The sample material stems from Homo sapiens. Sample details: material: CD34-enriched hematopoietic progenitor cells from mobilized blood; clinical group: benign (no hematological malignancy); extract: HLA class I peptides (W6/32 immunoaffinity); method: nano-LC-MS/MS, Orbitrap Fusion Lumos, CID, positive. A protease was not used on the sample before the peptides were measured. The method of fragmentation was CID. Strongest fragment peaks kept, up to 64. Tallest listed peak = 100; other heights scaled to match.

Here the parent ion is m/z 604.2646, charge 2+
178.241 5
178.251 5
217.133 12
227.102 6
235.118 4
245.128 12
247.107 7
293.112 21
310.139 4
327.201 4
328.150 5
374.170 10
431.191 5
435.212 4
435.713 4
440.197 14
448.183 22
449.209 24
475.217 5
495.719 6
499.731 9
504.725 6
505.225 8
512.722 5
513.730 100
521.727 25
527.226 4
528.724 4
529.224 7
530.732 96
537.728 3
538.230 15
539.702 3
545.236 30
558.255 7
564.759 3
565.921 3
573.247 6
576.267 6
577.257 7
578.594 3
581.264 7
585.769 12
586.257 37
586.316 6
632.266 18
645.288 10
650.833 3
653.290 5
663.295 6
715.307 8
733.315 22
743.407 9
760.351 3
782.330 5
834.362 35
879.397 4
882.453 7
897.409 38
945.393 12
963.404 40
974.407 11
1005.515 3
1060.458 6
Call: FPETTSPHEY [confident, 99%]
Modified residues: none | Chemical formula: C55H74N12O19 | Precursor mass error: -3.9 ppm | Bonds covered: 9 of 9 | Source protein: NBAS subunit of NRZ tethering complex (NBAS, A2RRP1) | Location: 763-772 | Organism: Homo sapiens | Precursor neutral mass: 1206.515 Da
Fragment assignments: {"217.133": "a2", "227.102": "internal PE", "235.118": "internal PH", "245.128": "b2", "293.112": "y2-18", "310.139": "internal PET-18", "328.150": "internal PET", "374.170": "b3", "448.183": "y3", "449.209": "b8^2", "475.217": "b4", "504.725": "b9-18^2", "513.730": "b9^2", "521.727": "y9-18^2", "527.226": "y4-18", "530.732": "y9^2", "545.236": "y4", "558.255": "b5-18", "576.267": "b5", "632.266": "y5", "645.288": "b6-18", "663.295": "b6", "715.307": "y6-18", "733.315": "y6", "760.351": "b7", "834.362": "y7", "879.397": "b8-18", "897.409": "b8", "945.393": "y8-18", "963.404": "y8", "1060.458": "y9"}